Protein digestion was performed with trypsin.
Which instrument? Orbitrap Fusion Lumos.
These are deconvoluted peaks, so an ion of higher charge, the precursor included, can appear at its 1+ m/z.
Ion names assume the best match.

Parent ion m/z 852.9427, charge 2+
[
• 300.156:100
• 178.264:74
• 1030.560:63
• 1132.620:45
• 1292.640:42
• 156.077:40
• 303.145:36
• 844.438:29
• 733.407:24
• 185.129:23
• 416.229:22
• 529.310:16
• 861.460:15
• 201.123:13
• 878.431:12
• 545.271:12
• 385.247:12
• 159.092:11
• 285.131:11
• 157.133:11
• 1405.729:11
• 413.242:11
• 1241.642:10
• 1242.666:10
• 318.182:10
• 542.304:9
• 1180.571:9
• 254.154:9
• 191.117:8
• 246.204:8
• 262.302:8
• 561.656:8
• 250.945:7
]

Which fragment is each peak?
156.077: y1 +H
303.145: y2 +F
416.229: y3 +I
529.310: y4 +L
733.407: y6 +GF
861.460: y7 +Q
1132.620: y10 +TGL
1292.640: y11 +C(cam)
1405.729: y12 +L
185.129: b2 +LA
300.156: b3 +D
413.242: b4 +L
157.133: a2
385.247: a4
318.182: int. GFL

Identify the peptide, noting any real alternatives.
1. LADLC(cam)TGLQGFLIFH (confidence 99%)

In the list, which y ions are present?
y1, y2, y3, y4, y6, y7, y10, y11 and y12.

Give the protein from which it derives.
Tubulin alpha-3 chain (Tuba3a, P05214), residues 125 to 139.

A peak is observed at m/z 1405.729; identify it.
Assignment for m/z 1405.729: y12, i.e. the last 12 residues (LCTGLQGFLIFH), charge 1+.

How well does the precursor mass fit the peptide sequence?
A theoretical m/z of 852.9425 puts the error at +0.2 ppm.